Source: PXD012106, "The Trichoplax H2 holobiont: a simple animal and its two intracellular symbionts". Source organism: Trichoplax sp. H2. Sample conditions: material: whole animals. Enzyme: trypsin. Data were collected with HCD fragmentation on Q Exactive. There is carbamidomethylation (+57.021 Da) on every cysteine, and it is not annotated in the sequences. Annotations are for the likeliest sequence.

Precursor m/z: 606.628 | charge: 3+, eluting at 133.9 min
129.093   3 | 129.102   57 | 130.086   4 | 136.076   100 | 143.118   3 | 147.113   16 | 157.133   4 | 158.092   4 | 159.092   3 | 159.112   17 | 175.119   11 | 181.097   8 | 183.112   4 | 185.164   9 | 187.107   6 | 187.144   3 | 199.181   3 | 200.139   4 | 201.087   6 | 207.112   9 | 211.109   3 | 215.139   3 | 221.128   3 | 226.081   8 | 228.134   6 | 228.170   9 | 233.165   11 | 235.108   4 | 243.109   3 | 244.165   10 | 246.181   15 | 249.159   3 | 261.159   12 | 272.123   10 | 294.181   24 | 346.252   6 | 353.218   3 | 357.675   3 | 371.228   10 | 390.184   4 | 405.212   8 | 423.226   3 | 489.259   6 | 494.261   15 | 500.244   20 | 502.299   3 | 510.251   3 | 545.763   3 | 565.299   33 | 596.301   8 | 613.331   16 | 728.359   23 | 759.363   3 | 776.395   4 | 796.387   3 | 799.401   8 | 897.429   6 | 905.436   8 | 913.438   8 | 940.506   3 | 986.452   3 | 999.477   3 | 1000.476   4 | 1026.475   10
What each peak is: y1-18 = 129.102 | y1-17 = 130.086 | imm(Y) = 136.076 | y1 = 147.113 | int. AE = 201.087 | int. AY-28 = 207.112 | int. AY = 235.108 | int. NQ = 243.109 | int. AAE = 272.123 | y2 = 294.181 | b3-18 = 353.218 | b3 = 371.228 | y3-18 = 405.212 | y3 = 423.226 | y4 = 494.261 | b8^2 = 510.251 | b9^2 = 545.763 | y5 = 565.299 | b5-17 = 596.301 | b5 = 613.331 | y6 = 728.359 | b6-17 = 759.363 | b6 = 776.395 | y7 = 799.401 | b7 = 905.436 | y8 = 913.438
Peptide candidates:
  KLENQYENAYAAEFK (prob. 0.99)
PTMs: none
Calculated monoisotopic mass: 1816.8632 Da
Cleavages seen: 11 of 14
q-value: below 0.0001
Neutral mass: 1816.862 Da